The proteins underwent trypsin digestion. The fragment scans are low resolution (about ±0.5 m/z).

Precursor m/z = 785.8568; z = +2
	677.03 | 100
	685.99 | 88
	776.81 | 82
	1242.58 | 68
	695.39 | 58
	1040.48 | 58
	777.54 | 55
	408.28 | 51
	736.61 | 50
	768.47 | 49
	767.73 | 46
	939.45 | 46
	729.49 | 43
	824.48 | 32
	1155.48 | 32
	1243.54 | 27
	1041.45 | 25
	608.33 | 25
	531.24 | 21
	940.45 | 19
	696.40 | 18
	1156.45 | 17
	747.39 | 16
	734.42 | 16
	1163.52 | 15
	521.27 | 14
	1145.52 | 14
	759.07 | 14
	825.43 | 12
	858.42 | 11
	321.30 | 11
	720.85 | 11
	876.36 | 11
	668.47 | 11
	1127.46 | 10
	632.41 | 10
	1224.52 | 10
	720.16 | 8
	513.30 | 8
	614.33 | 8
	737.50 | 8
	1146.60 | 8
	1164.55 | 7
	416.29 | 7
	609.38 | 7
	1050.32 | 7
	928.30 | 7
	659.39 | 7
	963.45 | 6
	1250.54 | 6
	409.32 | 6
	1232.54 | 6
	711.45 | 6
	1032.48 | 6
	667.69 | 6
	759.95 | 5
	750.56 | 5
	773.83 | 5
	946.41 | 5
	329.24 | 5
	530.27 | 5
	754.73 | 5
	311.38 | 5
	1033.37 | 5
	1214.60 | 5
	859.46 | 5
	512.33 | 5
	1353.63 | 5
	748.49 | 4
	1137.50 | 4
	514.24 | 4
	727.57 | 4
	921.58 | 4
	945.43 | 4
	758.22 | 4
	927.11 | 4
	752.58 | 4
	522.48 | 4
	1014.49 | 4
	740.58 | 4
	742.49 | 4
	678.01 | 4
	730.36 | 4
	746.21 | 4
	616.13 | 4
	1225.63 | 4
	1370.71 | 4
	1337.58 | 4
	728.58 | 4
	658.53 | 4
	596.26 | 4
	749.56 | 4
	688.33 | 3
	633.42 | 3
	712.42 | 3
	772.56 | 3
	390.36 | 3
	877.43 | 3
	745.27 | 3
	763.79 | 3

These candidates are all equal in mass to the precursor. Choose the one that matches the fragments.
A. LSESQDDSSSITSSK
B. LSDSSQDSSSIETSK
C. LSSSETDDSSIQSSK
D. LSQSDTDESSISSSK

Option D. Totals of matched b and y ions: 7 for A, 4 for B, 8 for C and 24 for D.

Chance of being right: 99%
Assignments: y(3) at 321.30, b(3) at 329.24, y(4) at 408.28, y(4) 13C at 409.32, b(4) at 416.29, b(5)-H2O at 513.30, y(5) at 521.27, b(5) at 531.24, y(6) at 608.33, y(6) 13C at 609.38, b(6)-H2O at 614.33, b(6) at 632.41, b(6) 13C at 633.42, y(13)++ at 685.99, y(7) at 695.39, y(7) 13C at 696.40, y(14)++ at 729.49, b(7) at 747.39, b(7) 13C at 748.49, precursor-H2O++ at 776.81, y(8) at 824.48, y(8) 13C at 825.43, b(8)-H2O at 858.42, b(8) at 876.36, b(8) 13C at 877.43, y(9) at 939.45, y(9) 13C at 940.45, b(9)-H2O at 945.43, b(9)-NH3 at 946.41, b(9) at 963.45, b(10)-H2O at 1032.48, y(10) at 1040.48, y(10) 13C at 1041.45, y(11)-H2O at 1137.50, b(11)-H2O at 1145.52, y(11) at 1155.48, y(11) 13C at 1156.45, b(11) at 1163.52, b(11) 13C at 1164.55, y(12)-H2O at 1224.52, b(12)-H2O at 1232.54, y(12) at 1242.58, y(12) 13C at 1243.54, b(12) at 1250.54, b(13) at 1337.58, y(13)-NH3 at 1353.63, y(13) at 1370.71